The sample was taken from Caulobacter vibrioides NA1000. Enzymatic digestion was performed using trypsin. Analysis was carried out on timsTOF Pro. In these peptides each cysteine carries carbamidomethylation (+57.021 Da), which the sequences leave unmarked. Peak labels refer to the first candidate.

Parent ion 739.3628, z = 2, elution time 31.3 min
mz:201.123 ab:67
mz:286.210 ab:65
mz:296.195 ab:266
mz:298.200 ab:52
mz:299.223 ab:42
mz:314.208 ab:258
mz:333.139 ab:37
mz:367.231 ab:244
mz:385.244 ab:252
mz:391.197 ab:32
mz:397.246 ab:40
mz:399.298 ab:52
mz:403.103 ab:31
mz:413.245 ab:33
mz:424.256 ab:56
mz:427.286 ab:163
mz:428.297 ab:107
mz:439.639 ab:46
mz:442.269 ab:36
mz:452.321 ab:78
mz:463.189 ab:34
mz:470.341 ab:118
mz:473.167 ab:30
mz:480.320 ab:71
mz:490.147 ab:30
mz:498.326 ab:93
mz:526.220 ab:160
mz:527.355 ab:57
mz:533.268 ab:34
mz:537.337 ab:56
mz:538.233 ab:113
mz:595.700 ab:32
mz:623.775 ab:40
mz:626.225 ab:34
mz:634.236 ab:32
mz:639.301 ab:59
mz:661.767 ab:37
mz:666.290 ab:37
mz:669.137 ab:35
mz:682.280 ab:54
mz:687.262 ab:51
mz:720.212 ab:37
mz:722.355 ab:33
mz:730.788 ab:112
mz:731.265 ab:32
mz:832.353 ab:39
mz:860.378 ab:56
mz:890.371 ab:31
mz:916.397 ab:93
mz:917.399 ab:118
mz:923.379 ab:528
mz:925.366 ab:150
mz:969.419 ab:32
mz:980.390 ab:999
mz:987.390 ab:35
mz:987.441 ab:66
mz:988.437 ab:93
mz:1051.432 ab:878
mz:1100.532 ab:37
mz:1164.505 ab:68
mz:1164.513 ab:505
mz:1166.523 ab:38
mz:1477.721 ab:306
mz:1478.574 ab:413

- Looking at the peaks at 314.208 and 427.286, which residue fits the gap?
  A gap of 113.078 fits leucine or isoleucine (L/I), residue mass 113.084.

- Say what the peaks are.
  391.20 y3 | 538.23 y4 | 666.29 y5 | 923.38 y7 | 980.39 y8 | 1051.43 y9 | 526.22 y9^2+ | 1164.51 y10 | 639.30 y11^2+ | 201.12 b2 | 314.21 b3 | 427.29 b4 | 498.33 b5 | 916.40 y8-CH4SO | 296.20 b3-H2O | 480.32 b5-H2O | 537.34 b6-H2O | 286.21 a3 | 399.30 a4 | 1477.72 precursor | 385.24 internal-SIIA

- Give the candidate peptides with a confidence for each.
  LSIIAGPCQM(+15.99)ESR
Confidence: firm
Close rivals: n/a

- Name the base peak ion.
  m/z 980.390 is due to y8, that is, the last 8 residues (GPCQMESR), charge 1+.

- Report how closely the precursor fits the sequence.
  Since the calculated m/z is 739.3605, the error works out to +3.1 ppm.